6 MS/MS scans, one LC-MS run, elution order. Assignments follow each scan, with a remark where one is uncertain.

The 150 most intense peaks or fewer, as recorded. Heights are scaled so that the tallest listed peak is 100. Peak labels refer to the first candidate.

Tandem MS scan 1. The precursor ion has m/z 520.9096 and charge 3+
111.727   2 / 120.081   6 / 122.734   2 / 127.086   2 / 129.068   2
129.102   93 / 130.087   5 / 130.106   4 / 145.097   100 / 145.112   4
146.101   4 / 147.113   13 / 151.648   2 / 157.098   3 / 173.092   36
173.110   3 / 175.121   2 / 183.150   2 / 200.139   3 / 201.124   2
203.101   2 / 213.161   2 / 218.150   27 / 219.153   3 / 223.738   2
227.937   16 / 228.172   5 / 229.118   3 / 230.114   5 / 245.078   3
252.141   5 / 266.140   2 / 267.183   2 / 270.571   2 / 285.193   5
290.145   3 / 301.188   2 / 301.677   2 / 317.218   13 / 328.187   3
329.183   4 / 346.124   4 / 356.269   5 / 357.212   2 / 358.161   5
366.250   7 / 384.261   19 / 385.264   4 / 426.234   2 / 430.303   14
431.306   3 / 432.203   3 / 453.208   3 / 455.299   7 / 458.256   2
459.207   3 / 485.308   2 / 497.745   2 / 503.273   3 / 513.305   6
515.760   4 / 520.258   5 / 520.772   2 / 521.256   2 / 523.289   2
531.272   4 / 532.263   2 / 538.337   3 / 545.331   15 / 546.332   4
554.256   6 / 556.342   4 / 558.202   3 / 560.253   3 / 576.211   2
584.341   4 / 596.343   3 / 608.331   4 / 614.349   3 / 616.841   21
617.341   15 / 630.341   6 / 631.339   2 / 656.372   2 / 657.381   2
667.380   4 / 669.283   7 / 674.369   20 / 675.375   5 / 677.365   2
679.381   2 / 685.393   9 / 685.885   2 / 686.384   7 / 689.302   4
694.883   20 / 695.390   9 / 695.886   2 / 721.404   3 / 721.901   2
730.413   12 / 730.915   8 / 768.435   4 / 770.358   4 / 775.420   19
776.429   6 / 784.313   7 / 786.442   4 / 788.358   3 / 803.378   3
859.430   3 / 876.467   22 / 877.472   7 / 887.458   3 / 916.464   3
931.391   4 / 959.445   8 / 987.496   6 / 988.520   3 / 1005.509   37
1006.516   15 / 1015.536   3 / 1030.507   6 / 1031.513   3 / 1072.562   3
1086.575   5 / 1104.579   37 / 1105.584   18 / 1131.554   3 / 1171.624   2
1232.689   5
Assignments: y1 +R (175.121), y2 +D (290.145), y3 +Y (453.208), y4 +T (554.256), y5 +D (669.283), y6 +D (784.313), y7 +F (931.391), b3 +TC(+57.02)R(+14.02) (432.203), b4 +V (531.272), b4^2 (266.140), b5 +V (630.341), a4 (503.273), immonium F (120.081), b5 iso1 (631.339)
Potential peptides: {"TC(+57.02)R(+14.02)VVFDDTYDR": "40%"}

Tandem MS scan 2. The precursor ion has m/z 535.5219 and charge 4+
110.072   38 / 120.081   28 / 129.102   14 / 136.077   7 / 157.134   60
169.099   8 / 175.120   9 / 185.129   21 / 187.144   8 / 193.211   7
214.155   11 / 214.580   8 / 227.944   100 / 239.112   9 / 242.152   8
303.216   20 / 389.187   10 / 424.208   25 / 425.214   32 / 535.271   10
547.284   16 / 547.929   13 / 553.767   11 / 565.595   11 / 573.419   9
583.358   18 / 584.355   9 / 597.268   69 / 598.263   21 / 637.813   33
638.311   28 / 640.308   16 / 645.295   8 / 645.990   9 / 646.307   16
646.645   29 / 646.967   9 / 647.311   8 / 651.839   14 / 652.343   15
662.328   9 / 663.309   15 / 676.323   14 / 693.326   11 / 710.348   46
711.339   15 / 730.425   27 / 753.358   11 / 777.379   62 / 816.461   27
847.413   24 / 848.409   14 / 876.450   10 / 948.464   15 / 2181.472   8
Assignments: y1 +R (175.120), y3 +SY (425.214), y5 +GD (597.268), y6 +I (710.348), y7 +H (847.413), y7^2 (424.208), y8 +T (948.464), y10^2 +SA (553.767), y12^2 +PA (637.813), y15^3 +HTE (547.929), b2 +AL (185.129), y6-17 (693.326), a2 (157.134), precursor^4 (535.271), int(PA) (169.099), int(LQ-28) (214.155), int(LQ) (242.152), immonium H (110.072), immonium Y (136.077), y12^2 iso1 (638.311), y7 iso1 (848.409)
Potential peptides: {"ALQLAHTEPASATHIGDSYR isolated at M+1": "99%"}

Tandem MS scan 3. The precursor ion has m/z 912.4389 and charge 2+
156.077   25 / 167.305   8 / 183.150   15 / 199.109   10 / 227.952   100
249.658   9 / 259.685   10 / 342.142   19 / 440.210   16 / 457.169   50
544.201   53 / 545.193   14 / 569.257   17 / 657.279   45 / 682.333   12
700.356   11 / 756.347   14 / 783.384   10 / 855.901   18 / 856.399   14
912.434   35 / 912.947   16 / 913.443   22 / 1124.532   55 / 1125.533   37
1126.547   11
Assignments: y1 +H (156.077), y3 +GE (342.142), y4 +N(+0.98) (457.169), y5 +S (544.201), y6 +I (657.279), y7 +V (756.347), y11 (1124.532), y17^2 (855.901), b7 (700.356), b7-18 (682.333), a2 (183.150), precursor^2 (912.434), int(PT) (199.109), y17^2 iso1 (856.399), y11 iso1 (1125.533)
Potential peptides: {"LPTTGTEPEAAVISN(+0.98)GEH": "90%"}

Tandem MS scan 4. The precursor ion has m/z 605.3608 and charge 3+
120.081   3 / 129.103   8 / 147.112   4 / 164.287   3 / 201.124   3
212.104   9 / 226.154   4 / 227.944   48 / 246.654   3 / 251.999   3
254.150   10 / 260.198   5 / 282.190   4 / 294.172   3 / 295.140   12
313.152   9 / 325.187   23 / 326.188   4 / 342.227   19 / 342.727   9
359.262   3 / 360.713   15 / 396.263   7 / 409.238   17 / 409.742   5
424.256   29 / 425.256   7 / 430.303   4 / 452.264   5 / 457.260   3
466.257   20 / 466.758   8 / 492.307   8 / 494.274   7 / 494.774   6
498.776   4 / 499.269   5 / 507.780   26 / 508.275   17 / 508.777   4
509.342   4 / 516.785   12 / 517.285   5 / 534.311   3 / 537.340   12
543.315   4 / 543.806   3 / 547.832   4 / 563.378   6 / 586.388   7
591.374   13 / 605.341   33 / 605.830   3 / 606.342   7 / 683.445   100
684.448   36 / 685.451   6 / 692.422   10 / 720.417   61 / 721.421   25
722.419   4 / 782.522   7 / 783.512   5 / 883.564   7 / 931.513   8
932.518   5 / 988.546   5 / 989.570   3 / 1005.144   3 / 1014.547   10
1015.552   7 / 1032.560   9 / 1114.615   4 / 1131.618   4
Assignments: y1 +K (147.112), y2 +I (260.198), y3 +V (359.262), y4 +A (430.303), y6 +GV (586.388), y7 +P (683.445), y7^2 (342.227), y8 +V (782.522), y9 +T (883.564), y11^2 +PN (547.832), b2 +HR (294.172), b4 +VV (492.307), b4^2 (246.654), b5 +V (591.374), b6 +E (720.417), b6^2 (360.713), b7^2 +P (409.238), b8 +N (931.513), b8^2 (466.257), b9 +T (1032.560), b9^2 (516.785), b10 +V (1131.618), y1-18 (129.103), b8-18^2 (457.260), b9-18 (1014.547), b9-18^2 (507.780), b9-17^2 (508.275), b10-17 (1114.615), a5 (563.378), a6 (692.422), int(TV) (201.124), int(PN) (212.104), int(VPG) (254.150), int(PNT-18) (295.140), int(PNT) (313.152), int(PGVA) (325.187), int(PGVAV) (424.256), int(PGVAVI) (537.340), int(PGVA) iso1 (326.188), y7^2 iso1 (342.727), b7^2 iso1 (409.742), int(PGVAV) iso1 (425.256), b8^2 iso1 (466.758), b9-17^2 iso1 (508.777), b9^2 iso1 (517.285), y7 iso1 (684.448), y7 iso2 (685.451), b6 iso1 (721.421), b6 iso2 (722.419), b8 iso1 (932.518), b9-18 iso1 (1015.552)
Potential peptides: {"HRVVVEPNTVPGVAVIK": "99%"}

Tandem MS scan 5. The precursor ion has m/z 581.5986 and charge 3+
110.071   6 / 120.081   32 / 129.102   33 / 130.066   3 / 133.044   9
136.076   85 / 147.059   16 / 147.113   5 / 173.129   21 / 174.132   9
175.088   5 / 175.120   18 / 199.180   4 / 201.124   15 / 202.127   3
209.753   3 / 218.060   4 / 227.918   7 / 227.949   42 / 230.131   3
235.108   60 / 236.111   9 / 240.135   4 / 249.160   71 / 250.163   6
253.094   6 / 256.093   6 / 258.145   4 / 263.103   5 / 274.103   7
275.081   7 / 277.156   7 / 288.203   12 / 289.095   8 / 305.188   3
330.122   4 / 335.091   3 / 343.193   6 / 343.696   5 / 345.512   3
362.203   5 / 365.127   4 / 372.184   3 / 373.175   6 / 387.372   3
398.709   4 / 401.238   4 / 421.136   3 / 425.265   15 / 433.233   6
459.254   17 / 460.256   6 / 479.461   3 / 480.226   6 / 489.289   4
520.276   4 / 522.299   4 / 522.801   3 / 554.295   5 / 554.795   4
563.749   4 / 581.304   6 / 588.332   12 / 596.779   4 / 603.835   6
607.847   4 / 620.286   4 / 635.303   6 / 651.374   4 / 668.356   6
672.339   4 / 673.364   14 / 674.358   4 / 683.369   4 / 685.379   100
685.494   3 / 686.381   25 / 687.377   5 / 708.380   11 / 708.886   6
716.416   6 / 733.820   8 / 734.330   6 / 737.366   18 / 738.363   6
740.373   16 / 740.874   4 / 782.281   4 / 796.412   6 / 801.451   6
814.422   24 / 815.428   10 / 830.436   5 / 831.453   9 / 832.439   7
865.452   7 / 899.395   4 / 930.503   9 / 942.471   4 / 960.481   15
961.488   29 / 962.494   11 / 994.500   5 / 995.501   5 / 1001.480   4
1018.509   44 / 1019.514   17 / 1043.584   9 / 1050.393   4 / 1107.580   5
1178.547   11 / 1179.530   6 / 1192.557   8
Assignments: y1 +R (175.120), y2 +I (288.203), y3 +H (425.265), y4 +Y (588.332), y5 +P (685.379), y5^2 (343.193), y6 +E (814.422), y7 +F (961.488), y8 +G (1018.509), y9 +C(+71.04) (1192.557), y9^2 (596.779), y12^2 +GGC(+57.02) (733.820), b2 +YI (277.156), y5-17 (668.356), y6-18 (796.412), y6-18^2 (398.709), y8-17 (1001.480), a2 (249.160), int(GC(+57.02)) (218.060), int(GGC(+57.02)) (275.081), immonium H (110.071), immonium F (120.081), immonium C(cam) (133.044), immonium Y (136.076), a2 iso1 (250.163), y5^2 iso1 (343.696), y5 iso1 (686.381), y6 iso1 (815.428), y7 iso1 (962.494), y8 iso1 (1019.514)
Potential peptides: {"YIGGC(+57.02)C(+71.04)GFEPYHIR": "90%"}

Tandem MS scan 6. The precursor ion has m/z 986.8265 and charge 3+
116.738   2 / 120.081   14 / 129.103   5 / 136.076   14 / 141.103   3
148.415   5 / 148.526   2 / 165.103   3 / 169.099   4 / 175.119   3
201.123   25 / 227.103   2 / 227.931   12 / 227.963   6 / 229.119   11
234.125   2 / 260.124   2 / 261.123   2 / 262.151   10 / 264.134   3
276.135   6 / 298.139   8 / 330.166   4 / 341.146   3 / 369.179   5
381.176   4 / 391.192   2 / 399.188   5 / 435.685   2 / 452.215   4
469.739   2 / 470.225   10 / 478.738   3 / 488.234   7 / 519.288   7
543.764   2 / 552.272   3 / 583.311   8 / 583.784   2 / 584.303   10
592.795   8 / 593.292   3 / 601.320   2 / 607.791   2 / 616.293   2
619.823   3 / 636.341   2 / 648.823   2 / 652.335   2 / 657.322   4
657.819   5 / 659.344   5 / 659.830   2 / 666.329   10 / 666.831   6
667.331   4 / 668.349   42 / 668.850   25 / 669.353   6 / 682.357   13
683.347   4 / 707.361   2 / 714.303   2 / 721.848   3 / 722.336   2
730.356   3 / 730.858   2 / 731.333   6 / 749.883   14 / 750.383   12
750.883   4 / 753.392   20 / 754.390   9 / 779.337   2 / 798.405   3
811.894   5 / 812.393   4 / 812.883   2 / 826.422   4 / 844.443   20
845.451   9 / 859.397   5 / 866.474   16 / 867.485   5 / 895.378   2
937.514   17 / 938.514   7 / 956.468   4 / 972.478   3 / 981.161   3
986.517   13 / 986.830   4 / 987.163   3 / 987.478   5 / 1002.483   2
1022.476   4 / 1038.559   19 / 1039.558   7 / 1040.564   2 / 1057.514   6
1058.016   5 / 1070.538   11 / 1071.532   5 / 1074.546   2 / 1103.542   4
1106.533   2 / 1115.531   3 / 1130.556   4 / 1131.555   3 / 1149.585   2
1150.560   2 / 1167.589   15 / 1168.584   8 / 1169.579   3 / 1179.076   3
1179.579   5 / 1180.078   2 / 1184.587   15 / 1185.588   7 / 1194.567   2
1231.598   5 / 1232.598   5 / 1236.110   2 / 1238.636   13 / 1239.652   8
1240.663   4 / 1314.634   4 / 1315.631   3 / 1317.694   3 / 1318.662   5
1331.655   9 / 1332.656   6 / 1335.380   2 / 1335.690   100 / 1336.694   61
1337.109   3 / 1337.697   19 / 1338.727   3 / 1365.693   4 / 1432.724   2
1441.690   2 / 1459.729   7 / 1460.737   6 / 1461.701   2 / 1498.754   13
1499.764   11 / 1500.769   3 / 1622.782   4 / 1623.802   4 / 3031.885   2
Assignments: y1 +R (175.119), y2 +S (262.151), y3 +E (391.192), y4 +K (519.288), y5 +Y (682.357), y6 +A (753.392), y7 +L (866.474), y8 +A (937.514), y9 +T (1038.559), y10 +E (1167.589), y10^2 (584.303), y11 +A (1238.636), y11^2 (619.823), y12 +P (1335.690), y12^2 (668.349), y13 +Y (1498.754), y13^2 (749.883), y18^2 (1057.514), y20^2 +KD (1179.076), b2 +DI (229.119), b3 +T (330.166), b5 +GT (488.234), b6 +L (601.320), b8 +KD (844.443), b10 +PE (1070.538), b11 +N (1184.587), b11^2 (592.795), b12 +F (1331.655), b12^2 (666.329), b13^2 +Q (730.356), b14 +Y (1622.782), b14^2 (811.894), y10-18 (1149.585), y10-17 (1150.560), y12-18 (1317.694), y12-17 (1318.662), y12-18^2 (659.344), y12-17^2 (659.830), b4-18 (369.179), b5-18 (470.225), b6-18 (583.311), b8-18 (826.422), b11-18^2 (583.784), b12-18^2 (657.322), b12-17^2 (657.819), b13-18 (1441.690), b13-17^2 (721.848), a2 (201.123), int(PA-28) (141.103), int(PA) (169.099), int(PE) (227.103), int(TGT) (260.124), int(YP) (261.123), int(FQ) (276.135), int(PAE) (298.139), int(PEN) (341.146), int(PAET) (399.188), int(PENFQY) (779.337), immonium F (120.081), immonium Y (136.076), b11^2 iso1 (593.292), b12^2 iso1 (666.831), b12^2 iso2 (667.331), y12^2 iso1 (668.850), y12^2 iso2 (669.353), b13^2 iso1 (730.858), y13^2 iso1 (750.383), y13^2 iso2 (750.883), y6 iso1 (754.390), b14^2 iso1 (812.393), b8 iso1 (845.451), y7 iso1 (867.485), y8 iso1 (938.514), y9 iso1 (1039.558), y9 iso2 (1040.564), y18^2 iso1 (1058.016), b10 iso1 (1071.532), y10 iso1 (1168.584), y10 iso2 (1169.579), y20^2 iso1 (1179.579), y20^2 iso2 (1180.078), b11 iso1 (1185.588), b12 iso1 (1332.656), y12 iso1 (1336.694), y12 iso2 (1337.697), y13 iso1 (1499.764), y13 iso2 (1500.769)
Potential peptides: {"DITGTLKDPENFQYPAETALAYKESR isolated at M+1": "99%"}

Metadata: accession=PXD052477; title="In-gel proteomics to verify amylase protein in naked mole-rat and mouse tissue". The study's record names Mus musculus and Heterocephalus glaber. The study asks how naked mole-rat hearts handle glycogen under anoxia and whether amylase protein is present in naked mole-rat and mouse organs. Heart, liver and brain homogenates from both species were separated by SDS-PAGE, and bands in the expected amylase size ranges were excised and analysed by proteomics to verify amylase. Sample conditions: extract: in-gel tryptic digest. For digestion, trypsin was used. MS instrument: Orbitrap Exploris 480 | fragmentation: HCD.